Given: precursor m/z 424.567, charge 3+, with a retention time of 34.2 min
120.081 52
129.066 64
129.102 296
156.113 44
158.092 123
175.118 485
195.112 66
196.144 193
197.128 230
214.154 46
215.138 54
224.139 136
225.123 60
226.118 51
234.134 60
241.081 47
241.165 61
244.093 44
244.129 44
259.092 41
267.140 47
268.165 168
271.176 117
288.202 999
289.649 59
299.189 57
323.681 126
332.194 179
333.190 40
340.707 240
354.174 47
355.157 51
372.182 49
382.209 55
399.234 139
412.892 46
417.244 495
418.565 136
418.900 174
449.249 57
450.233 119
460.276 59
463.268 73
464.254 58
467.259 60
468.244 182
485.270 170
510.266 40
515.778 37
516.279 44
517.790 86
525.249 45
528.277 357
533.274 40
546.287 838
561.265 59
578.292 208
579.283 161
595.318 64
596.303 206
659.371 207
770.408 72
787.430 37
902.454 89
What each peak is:
158.092  y1-NH3
175.118  y1
214.154  a2
224.139  b2-H2O
225.123  b2-NH3
234.134  b4-H2O++
241.081  int Q(deam)E-H2O
244.093  int DQ
244.129  int KD
259.092  int Q(deam)E
271.176  y2-NH3
288.202  y2
399.234  y3-H2O
417.244  y3
418.565  prec-H2O+++
418.900  prec-H2O+++ M+1
467.259  b4-H2O
468.244  b4-NH3
485.270  b4
515.778  y8++
516.279  y8++ M+1
528.277  y4-H2O
546.287  y4
595.318  b5-H2O
596.303  b5-NH3
659.371  y5
770.408  y6-NH3
787.430  y6
902.454  y7
Assignment: QLKDQLQ(deam)EIR
Match confidence: 0.99
Formula: C54H94N16O19 | Bond coverage: 8 of 9 | Source protein: Ras association domain-containing protein 8 (RASSF8, Q8NHQ8) | Protein positions: 239-248 | Order not fixed by the main ion series: Q1-L2

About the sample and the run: Taxon: Homo sapiens. Digestion was done with trypsin. Fragmentation was carried out by HCD.